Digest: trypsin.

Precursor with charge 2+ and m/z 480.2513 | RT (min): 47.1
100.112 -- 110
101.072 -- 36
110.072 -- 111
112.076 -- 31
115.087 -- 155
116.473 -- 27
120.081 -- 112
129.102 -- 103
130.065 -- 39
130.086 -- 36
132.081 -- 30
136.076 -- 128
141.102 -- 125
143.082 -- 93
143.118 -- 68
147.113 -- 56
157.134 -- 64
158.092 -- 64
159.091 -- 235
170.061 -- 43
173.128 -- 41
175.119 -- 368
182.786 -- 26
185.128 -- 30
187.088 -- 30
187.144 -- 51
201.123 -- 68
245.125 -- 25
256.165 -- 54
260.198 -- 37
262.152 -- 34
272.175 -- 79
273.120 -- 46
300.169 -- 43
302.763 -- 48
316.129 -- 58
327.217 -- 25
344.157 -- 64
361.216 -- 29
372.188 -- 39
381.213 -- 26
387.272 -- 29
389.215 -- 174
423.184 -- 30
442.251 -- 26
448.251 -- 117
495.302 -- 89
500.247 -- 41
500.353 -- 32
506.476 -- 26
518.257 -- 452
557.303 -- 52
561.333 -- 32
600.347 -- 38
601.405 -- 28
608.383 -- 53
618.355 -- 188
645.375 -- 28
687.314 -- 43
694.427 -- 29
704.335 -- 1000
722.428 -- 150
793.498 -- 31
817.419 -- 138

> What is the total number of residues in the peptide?
8 residues long.

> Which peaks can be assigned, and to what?
175.12: y1 +R
389.22: y3 +VD
518.26: y4 +E
704.34: y5 +W
817.42: y6 +I
143.08: b2 +AA
256.17: b3 +I
158.09: y1-NH3
273.12: y2-NH3
372.19: y3-NH3
500.25: y4-H2O
687.31: y5-NH3
344.16: y5-NH3(2+)
115.09: a2
157.13: int AI-CO
185.13: int AI
272.18: int IW-CO
300.17: int IW
316.13: int WE
159.09: imm W

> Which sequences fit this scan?
AAIWEVDR - 99%

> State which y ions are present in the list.
y1, y3, y4, y5 and y6.

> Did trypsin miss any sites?
No, none.

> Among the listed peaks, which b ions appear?
b2 and b3.